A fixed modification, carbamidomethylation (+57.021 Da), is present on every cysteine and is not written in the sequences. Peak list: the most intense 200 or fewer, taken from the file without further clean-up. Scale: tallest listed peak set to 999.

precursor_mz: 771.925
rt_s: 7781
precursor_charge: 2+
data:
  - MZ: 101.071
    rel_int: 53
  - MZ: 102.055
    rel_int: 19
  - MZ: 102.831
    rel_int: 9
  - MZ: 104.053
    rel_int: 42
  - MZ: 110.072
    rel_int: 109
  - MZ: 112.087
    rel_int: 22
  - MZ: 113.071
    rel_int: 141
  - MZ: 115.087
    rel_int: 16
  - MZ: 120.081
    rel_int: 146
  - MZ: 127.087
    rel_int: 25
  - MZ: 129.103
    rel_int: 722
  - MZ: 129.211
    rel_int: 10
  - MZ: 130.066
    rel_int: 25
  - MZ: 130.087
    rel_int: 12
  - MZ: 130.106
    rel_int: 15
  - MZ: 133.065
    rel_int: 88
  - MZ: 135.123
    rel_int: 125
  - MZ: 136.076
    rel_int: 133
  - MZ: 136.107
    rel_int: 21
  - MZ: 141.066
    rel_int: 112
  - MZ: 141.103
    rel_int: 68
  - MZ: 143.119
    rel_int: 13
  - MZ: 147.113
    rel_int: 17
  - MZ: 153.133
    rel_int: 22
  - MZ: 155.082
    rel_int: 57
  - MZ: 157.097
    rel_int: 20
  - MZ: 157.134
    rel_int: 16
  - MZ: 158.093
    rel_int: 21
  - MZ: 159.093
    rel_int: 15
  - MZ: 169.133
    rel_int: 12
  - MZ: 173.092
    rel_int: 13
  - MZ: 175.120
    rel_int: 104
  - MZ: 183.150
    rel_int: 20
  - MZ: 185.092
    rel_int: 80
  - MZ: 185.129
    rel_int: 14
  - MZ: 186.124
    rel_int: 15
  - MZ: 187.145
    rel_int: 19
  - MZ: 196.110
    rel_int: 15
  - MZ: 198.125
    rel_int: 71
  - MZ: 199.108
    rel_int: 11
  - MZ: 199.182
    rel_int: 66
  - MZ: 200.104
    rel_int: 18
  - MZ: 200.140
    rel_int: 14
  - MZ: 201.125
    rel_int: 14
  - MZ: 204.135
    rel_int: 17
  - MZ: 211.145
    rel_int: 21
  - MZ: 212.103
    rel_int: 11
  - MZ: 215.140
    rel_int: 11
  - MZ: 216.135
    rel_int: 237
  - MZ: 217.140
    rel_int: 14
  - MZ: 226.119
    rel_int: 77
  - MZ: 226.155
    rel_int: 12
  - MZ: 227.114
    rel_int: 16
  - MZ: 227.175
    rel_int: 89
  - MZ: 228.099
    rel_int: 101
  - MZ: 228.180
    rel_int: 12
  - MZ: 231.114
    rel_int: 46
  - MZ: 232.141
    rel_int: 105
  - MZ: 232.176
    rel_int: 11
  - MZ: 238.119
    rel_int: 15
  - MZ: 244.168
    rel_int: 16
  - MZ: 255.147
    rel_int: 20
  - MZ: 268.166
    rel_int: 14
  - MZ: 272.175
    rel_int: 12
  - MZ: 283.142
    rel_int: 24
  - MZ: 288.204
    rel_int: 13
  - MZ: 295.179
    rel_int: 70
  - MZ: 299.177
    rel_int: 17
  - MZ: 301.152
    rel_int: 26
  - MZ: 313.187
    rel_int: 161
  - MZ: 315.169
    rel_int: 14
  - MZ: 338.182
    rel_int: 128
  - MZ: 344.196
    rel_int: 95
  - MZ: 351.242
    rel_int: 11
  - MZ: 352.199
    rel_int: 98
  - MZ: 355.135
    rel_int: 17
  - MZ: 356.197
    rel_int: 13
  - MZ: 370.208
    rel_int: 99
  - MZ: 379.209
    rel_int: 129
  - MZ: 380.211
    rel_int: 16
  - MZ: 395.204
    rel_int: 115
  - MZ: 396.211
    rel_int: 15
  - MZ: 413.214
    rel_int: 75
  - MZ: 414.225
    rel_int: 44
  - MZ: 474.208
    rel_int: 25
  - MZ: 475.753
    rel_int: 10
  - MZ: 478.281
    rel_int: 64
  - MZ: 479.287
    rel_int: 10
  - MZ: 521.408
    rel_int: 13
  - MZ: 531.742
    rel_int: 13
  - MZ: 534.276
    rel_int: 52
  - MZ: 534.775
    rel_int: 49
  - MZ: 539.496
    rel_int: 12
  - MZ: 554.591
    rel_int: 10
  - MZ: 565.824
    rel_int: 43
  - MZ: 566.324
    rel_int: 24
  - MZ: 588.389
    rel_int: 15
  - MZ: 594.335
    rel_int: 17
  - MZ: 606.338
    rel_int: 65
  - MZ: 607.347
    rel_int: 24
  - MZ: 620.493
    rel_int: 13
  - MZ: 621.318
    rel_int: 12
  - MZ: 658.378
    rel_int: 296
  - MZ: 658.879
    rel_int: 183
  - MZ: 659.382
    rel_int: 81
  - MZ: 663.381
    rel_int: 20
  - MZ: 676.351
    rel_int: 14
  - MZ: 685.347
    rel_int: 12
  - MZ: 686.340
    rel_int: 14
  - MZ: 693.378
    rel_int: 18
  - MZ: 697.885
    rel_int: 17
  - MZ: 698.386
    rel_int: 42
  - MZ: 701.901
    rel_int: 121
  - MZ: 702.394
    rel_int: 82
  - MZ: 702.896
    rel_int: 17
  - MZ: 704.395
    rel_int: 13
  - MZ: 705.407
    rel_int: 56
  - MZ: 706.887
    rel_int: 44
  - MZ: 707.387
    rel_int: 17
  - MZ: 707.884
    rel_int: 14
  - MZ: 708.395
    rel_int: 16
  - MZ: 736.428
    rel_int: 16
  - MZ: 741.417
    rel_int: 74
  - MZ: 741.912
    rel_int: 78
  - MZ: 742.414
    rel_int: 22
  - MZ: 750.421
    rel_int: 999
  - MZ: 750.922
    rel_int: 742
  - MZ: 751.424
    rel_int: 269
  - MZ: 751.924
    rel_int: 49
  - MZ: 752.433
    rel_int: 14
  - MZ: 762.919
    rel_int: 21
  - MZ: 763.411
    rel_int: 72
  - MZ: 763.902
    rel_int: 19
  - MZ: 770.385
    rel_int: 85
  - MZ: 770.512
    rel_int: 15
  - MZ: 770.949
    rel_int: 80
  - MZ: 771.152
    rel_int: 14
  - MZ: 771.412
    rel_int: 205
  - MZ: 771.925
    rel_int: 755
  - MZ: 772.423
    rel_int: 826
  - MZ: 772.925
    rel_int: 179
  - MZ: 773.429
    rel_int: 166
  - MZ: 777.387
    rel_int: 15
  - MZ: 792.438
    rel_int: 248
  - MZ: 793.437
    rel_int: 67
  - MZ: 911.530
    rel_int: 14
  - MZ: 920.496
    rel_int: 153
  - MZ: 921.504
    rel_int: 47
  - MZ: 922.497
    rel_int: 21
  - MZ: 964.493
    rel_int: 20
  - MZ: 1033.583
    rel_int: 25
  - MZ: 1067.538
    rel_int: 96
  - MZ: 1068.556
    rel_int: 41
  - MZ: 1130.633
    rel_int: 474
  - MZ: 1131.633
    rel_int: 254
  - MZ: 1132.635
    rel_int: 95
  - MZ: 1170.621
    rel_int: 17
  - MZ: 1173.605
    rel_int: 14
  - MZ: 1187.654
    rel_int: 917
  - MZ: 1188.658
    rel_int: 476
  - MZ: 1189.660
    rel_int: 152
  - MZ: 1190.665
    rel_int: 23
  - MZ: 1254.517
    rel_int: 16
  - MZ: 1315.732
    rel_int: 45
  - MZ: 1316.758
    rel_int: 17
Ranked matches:
* [+43.0058]-PSKGPLQSVQVFGR | high
Elemental formula: C68H111N21O20 | Share of listed intensity explained: 56% | Protein match: Small ribosomal subunit protein uS9 (RPS16, P62249) | Measured neutral mass: 1541.835 Da | Order taken from the database: none
Assignments: 1187.654 y11; 772.423 parent^2+ isotope; 771.925 parent^2+; 1188.658 y11 isotope; 1130.633 y10; 658.378 y12^2+; 1131.633 y10 isotope; 792.438 y7; 216.135 SK internal; 658.879 y12^2+ isotope; 772.925 parent^2+ 2nd isotope; 773.429 parent^2+ 3rd isotope; 920.496 y8; 1189.660 y11 2nd isotope; 120.081 imm F; 113.071 a1; 379.209 y3; 338.182 b3-H2O; 701.901 y13^2+; 395.204 b4-H2O; 141.066 b1; 232.141 y2; 175.120 y1; 228.099 b2; 370.208 SKGP internal; 1132.635 y10 2nd isotope; 659.382 y12^2+ 2nd isotope; 413.214 b4; 763.411 parent-NH3^2+; 198.125 SK-H2O internal; 793.437 y7 isotope; 606.338 y5; 478.281 y4; 155.082 GP internal; 705.407 y6; 101.071 imm Q; 921.504 y8 isotope; 565.824 y10^2+; 1033.583 y9; 127.087 GP-CO internal; 607.347 y5 isotope; 566.324 y10^2+ isotope; 1190.665 y11 3rd isotope; 112.087 imm R-NH3; 762.919 parent-H2O^2+; 211.145 PL internal; 158.093 y1-NH3; 183.150 PL-CO internal; 200.104 a2; 693.378 y13-NH3^2+; 594.335 y11^2+; 1170.621 y11-NH3; 380.211 y3 isotope; 186.124 KG internal; 396.211 b4-H2O isotope; 217.140 SK internal isotope; 268.166 GPL internal; 315.169 QSV internal; 676.351 b13-NH3^2+; 356.197 b3; 479.287 y4 isotope

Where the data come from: Sample species: Homo sapiens. enzyme=trypsin. For these spectra the fragmentation method was HCD.